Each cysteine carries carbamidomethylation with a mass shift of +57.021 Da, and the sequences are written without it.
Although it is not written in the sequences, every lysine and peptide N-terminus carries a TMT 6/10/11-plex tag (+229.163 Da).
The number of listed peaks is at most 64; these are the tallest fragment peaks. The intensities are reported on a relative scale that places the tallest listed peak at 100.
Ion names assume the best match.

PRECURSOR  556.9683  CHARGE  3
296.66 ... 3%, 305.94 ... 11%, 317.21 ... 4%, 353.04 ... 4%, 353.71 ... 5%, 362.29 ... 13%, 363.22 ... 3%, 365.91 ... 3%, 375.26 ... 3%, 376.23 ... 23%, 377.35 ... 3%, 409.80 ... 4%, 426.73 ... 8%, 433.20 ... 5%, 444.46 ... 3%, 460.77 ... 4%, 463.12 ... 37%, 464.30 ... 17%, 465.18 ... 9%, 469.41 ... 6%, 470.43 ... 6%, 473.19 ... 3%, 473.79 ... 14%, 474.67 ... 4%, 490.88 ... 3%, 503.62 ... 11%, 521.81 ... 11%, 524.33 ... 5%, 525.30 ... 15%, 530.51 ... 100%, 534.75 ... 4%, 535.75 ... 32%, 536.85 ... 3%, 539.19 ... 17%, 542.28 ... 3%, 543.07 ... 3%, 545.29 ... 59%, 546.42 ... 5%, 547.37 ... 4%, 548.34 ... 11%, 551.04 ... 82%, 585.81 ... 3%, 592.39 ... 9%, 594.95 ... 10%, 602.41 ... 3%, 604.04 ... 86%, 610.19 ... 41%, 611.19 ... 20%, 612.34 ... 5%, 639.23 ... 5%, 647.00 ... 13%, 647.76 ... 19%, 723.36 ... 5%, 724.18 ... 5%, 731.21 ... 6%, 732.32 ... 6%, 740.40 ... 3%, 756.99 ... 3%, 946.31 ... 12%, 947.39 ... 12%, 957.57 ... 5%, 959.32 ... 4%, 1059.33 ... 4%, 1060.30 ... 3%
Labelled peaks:
mz,ion
376.23,y1 +K
463.12,y2 +S
610.19,y3 +M[Oxidation]
305.94,y3++
723.36,y4 +L
362.29,y4++
317.21,b1 +S
602.41,b4 +PST
731.21,b5 +E
946.31,b7 +SQ
473.79,b7++
1059.33,b8 +L
530.51,b8++
604.04,b9++ +M[Oxidation]
647.76,b10++ +S
525.30,y7-H2O++
594.95,b9-H2O++
473.19,a3
551.04,precursor-H2O+++
377.35,y1 isotope
611.19,y3 isotope
Putative peptide: SPSTESQLM[Oxidation]SK - 99%
Molecular formula: C64[13C]8H123N15[15N]2O25S; Explained intensity: 60%; Observed mass: 1667.883 Da; Stretches of unproven order: P2-T4, S6-Q7

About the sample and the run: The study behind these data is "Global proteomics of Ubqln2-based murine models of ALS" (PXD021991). The study's record names Homo sapiens and Mus musculus. The proteins underwent trypsin digestion. For these spectra the fragmentation method was CID. Fragments were measured at unit resolution, so match them within 0.5 m/z.